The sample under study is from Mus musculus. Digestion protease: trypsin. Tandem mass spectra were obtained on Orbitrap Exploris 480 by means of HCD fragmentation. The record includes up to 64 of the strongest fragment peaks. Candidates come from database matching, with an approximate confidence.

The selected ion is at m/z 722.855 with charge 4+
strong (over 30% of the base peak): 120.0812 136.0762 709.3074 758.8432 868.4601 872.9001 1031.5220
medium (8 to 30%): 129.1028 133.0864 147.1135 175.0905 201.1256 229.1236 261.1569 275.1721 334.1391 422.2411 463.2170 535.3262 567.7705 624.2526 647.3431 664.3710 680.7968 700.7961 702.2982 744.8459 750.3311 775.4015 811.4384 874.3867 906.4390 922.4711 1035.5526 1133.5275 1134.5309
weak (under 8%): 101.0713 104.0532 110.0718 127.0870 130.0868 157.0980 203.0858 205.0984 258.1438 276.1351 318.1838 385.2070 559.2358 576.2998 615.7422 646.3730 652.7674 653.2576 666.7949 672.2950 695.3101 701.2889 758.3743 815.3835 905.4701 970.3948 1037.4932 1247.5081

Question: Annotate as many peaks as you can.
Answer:
147.11,y1 +K
275.17,y2 +Q
422.24,y3 +F
535.33,y4 +I
664.37,y5 +E
811.44,y6 +F
868.46,y7 +G
1031.52,y8 +Y
203.09,b2 +AM
970.39,b8
1247.51,b10 +YN
624.25,b10 2+
680.80,b11 2+ +I
709.31,b12 2+ +G
758.84,b13 2+ +V
815.38,b14 2+ +L
872.90,b15 2+ +D
129.10,y1-H2O
130.09,y1-NH3
258.14,y2-NH3
647.34,y5-NH3
615.74,b10-NH3 2+
700.80,b12-NH3 2+
750.33,b13-NH3 2+
175.09,a2
157.10,int(GV)
205.10,int(GF)
276.14,int(FQ)
334.14,int(GFE)
385.21,int(GVLD)
101.07,Q immonium
104.05,M immonium
110.07,H immonium
120.08,F immonium
136.08,Y immonium

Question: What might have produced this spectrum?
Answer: AMEKDHEEYNIGVLDIYGFEIFQK [almost certain, 99%]

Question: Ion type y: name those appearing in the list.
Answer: y1, y2, y3, y4, y5, y6, y7 and y8.